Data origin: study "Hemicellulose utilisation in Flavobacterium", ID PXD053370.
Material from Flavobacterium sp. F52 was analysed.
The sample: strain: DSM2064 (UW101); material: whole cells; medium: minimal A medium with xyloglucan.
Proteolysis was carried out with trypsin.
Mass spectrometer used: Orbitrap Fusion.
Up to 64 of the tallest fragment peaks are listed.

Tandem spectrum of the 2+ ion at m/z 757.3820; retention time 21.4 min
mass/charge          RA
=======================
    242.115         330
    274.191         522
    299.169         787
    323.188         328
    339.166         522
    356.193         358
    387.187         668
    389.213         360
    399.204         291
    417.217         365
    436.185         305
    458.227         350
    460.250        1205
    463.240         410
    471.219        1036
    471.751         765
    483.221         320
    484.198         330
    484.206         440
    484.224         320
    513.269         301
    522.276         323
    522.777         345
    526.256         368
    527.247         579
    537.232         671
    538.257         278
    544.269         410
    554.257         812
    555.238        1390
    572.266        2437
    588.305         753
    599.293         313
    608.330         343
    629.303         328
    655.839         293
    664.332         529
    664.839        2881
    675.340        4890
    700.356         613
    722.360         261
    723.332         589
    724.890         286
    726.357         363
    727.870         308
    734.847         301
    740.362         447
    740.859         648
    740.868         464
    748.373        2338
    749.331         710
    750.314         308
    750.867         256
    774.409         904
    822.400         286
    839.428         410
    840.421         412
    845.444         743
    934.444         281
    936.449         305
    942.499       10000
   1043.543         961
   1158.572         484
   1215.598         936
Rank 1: ANLGDTPAVSQADVR (prob. 0.99)
Monoisotopic mass: 1512.7532 Da
Intensity explained: 77%
Fragment ions:
| m/z | ion |
|---|---|
| 274.191 | y2 |
| 389.213 | y3 |
| 460.250 | y4 |
| 588.305 | y5 |
| 675.340 | y6 |
| 774.409 | y7 |
| 845.444 | y8 |
| 942.499 | y9 |
| 471.751 | y9++ |
| 1043.543 | y10 |
| 522.276 | y10++ |
| 1158.572 | y11 |
| 1215.598 | y12 |
| 664.839 | y13++ |
| 299.169 | b3 |
| 356.193 | b4 |
| 471.219 | b5 |
| 572.266 | b6 |
| 740.362 | b8 |
| 839.428 | b9 |
| 463.240 | y9-NH3++ |
| 513.269 | y10-H2O++ |
| 599.293 | y12-H2O++ |
| 655.839 | y13-H2O++ |
| 339.166 | b4-NH3 |
| 554.257 | b6-H2O |
| 555.238 | b6-NH3 |
| 723.332 | b8-NH3 |
| 822.400 | b9-NH3 |
| 544.269 | a6 |
| 748.373 | precursor-H2O++ |
| 387.187 | internal-LGDT |
| 522.777 | y10++ isotope |